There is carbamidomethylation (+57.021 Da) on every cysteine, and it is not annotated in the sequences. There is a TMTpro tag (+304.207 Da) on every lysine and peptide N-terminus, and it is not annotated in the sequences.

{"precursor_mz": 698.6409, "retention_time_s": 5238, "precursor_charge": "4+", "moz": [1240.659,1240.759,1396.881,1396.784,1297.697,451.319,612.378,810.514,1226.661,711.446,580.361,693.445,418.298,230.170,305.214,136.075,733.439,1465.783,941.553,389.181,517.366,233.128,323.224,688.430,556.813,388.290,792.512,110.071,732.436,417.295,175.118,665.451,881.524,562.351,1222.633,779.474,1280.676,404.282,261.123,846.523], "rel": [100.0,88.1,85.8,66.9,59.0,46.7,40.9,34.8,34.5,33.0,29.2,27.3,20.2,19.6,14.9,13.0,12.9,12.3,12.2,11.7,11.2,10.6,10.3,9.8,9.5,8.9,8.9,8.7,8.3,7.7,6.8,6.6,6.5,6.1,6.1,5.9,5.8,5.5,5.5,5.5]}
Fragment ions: 110.07 [Imm-H] | 136.08 [Imm-Y] | 233.13 [internal-PY-CO] | 261.12 [internal-PY] | 305.21 [tag ion] | 389.18 [internal-PYQ] | 418.30 [b1+] | 451.32 [y1+] | 556.81 [b8++] | 562.35 [y2-H2O+] | 580.36 [y2+] | 612.38 [b3+] | 693.45 [y3+] | 711.45 [b4+] | 792.51 [y4+] | 810.51 [b5+] | 941.55 [b6+] | 1226.66 [b9+] | 1280.68 [b10-NH3+] | 1297.70 [b10+] | 1465.78 [b12-H2O+]
Best hit: LGHVVMGNNAVSPYQQVIEK, probability 0.99
Modified residues: only the fixed ones
Calculated mass: 2790.5348 Da
Precursor error: -0.1 ppm
Share of listed intensity explained: 49%
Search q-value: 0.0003
Organism: Mus musculus
Neutral mass: 2790.534 Da
Order not fixed by the main ion series: G2-H3, G7-N8, V11-Q16

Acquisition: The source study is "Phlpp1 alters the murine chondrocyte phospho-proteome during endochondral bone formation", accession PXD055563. The biological source of the sample is Mus musculus. Sample conditions: material: chondrocytes; extract: total protein (unenriched); fraction: 02. Digest: trypsin. Run on Orbitrap Fusion Lumos.